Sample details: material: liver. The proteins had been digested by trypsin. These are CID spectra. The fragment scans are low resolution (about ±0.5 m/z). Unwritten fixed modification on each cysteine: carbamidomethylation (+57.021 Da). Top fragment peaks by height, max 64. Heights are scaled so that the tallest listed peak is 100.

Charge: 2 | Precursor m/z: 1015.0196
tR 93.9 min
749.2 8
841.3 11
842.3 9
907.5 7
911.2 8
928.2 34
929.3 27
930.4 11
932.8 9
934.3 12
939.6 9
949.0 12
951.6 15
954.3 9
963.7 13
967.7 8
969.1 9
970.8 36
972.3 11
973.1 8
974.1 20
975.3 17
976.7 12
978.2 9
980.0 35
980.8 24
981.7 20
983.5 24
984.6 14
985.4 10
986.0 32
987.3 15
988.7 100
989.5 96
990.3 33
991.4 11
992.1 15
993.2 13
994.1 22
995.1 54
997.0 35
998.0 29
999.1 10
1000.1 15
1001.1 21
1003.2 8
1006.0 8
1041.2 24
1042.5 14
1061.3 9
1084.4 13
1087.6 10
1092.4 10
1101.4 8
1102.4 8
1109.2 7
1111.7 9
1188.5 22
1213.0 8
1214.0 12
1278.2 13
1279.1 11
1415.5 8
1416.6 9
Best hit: no reliable match
Neutral mass: 2028.025 Da